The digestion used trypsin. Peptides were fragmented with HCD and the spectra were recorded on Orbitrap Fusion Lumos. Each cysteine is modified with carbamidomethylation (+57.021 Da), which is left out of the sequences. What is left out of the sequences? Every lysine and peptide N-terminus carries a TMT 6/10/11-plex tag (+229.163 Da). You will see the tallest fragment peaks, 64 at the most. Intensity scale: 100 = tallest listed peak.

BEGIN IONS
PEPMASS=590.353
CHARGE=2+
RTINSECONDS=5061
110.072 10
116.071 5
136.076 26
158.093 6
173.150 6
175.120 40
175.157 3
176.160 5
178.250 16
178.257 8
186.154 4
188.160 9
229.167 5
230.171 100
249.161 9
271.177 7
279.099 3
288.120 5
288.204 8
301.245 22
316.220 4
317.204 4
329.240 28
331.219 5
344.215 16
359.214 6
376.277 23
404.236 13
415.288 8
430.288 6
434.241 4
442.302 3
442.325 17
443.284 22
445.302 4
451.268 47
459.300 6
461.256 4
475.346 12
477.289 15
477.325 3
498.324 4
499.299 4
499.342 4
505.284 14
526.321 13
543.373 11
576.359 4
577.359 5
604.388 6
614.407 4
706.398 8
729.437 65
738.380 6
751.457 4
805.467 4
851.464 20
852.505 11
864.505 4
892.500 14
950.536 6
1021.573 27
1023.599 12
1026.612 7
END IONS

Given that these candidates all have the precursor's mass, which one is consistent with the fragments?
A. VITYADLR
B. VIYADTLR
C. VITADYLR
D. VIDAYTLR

Choice C, VITADYLR.

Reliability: 0.99
Fragment assignments: 136.076 [imm Y], 158.093 [y1-NH3], 175.120 [y1], 230.171 [tag ion], 271.177 [y2-NH3], 279.099 [internal-DY], 288.120 [internal-TAD], 288.204 [y2], 301.245 [a1], 329.240 [b1], 434.241 [y3-NH3], 442.325 [b2], 451.268 [y3], 543.373 [b3], 614.407 [b4], 729.437 [b5], 738.380 [y6], 851.464 [y7], 864.505 [a6], 892.500 [b6]